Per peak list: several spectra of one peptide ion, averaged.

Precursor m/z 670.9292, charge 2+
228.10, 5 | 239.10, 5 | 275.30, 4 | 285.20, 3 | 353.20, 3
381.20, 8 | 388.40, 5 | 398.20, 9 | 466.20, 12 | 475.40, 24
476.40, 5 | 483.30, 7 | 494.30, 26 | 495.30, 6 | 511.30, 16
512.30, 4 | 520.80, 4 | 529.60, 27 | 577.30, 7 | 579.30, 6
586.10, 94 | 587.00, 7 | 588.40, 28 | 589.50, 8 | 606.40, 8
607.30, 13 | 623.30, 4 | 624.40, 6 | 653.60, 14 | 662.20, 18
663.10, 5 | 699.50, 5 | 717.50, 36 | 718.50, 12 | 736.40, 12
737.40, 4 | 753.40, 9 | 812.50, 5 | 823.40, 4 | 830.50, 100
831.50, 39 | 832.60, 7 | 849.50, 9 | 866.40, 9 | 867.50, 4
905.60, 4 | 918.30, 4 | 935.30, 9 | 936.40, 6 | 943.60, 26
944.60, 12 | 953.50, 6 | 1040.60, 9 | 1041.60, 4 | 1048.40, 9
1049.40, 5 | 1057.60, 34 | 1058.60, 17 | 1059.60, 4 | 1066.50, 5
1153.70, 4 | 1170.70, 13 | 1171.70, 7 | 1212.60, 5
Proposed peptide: GILNILELSLKK, probability 0.99
Mods: none | Bond coverage: 9 of 11 | From protein: Vitellogenin-1 (VTG1, P87498) | Species: Gallus gallus
Marked peaks: {"275.30": "y2", "381.20": "b4-17", "388.40": "y3", "398.20": "b4", "475.40": "y4", "476.40": "y4 isotope", "483.30": "a5", "494.30": "b5-17", "495.30": "b5-17 isotope", "511.30": "b5", "512.30": "b5 isotope", "529.60": "y9^2", "586.10": "y10^2", "588.40": "y5", "589.50": "y5 isotope", "606.40": "b6-18", "607.30": "b6-17", "624.40": "b6", "662.20": "parent-18^2", "699.50": "y6-18", "717.50": "y6", "718.50": "y6 isotope", "736.40": "b7-17", "737.40": "b7-17 isotope", "753.40": "b7", "812.50": "y7-18", "830.50": "y7", "831.50": "y7 isotope", "849.50": "b8-17", "866.40": "b8", "867.50": "b8 isotope", "943.60": "y8", "944.60": "y8 isotope", "953.50": "b9", "1040.60": "y9-17", "1041.60": "y9-17 isotope", "1057.60": "y9", "1058.60": "y9 isotope", "1066.50": "b10", "1153.70": "y10-17", "1170.70": "y10", "1171.70": "y10 isotope"}

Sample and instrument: The biological source of the sample is Gallus gallus. For these spectra the fragmentation method was CID. The fragment scans are low resolution (about ±0.5 m/z).